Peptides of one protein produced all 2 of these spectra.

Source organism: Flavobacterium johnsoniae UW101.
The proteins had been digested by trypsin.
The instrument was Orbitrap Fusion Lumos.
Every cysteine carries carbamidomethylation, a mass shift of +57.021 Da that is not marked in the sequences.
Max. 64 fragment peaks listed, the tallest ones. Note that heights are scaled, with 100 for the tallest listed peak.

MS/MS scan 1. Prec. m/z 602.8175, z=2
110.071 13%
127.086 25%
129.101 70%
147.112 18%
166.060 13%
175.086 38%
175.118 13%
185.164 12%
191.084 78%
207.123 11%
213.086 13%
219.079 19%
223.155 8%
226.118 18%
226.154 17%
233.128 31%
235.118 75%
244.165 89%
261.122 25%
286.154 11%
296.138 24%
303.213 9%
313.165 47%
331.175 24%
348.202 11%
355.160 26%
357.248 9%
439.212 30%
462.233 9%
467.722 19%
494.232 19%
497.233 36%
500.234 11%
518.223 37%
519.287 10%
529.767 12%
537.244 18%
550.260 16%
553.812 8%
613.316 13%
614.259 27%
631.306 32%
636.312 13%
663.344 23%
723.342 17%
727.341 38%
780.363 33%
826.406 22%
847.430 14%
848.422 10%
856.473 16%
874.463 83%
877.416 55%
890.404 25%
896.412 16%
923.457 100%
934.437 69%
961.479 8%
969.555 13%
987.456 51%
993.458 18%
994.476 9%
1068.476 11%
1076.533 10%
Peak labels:
m/z 147.112: y1 +K
m/z 244.165: y2 +P
m/z 357.248: y3 +L
m/z 874.463: y7
m/z 1076.533: y8 +W(ox)
m/z 331.175: b2 +KW(ox)
m/z 961.479: b7
m/z 529.767: b8²⁺ +P
m/z 129.101: y1-H2O
m/z 226.154: y2-H2O
m/z 313.165: b2-H2O
Likeliest peptide: KW(ox)PQEYLPK, probability 0.90

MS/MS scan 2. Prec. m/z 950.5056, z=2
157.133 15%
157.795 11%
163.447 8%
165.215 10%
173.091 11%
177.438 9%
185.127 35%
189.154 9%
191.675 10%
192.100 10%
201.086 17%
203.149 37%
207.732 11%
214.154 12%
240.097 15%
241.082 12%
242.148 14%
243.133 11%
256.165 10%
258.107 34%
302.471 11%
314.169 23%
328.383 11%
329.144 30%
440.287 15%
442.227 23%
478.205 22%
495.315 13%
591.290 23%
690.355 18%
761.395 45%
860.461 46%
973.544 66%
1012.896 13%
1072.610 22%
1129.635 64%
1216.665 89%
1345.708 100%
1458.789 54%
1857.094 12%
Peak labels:
m/z 203.149: y1 +R(me2)
m/z 478.205: y3 +CD
m/z 591.290: y4 +I
m/z 690.355: y5 +V
m/z 761.395: y6 +A
m/z 860.461: y7 +V
m/z 973.544: y8 +I
m/z 1072.610: y9 +V
m/z 1129.635: y10 +G
m/z 1216.665: y11 +S
m/z 1345.708: y12 +E
m/z 1458.789: y13 +L
m/z 185.127: b2 +IA
m/z 314.169: b3 +E
m/z 442.227: b4 +Q
m/z 157.133: a2
m/z 173.091: int AE-CO
m/z 201.086: int AE
m/z 214.154: int QL-CO
m/z 240.097: int EQ-H2O
m/z 242.148: int QL
m/z 243.133: int LE
m/z 258.107: int EQ
m/z 329.144: int AEQ
Likeliest peptide: IAEQLESGVIVAVICDR(me2), probability 0.90

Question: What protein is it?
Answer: Cysteine synthase (cysM, A5FGY3).

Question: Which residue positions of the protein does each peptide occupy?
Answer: KWPQEYLPK (213-221), IAEQLESGVIVAVICDR (268-284).

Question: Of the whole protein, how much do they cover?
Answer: The covered part amounts to 26 of 295 residues (9%).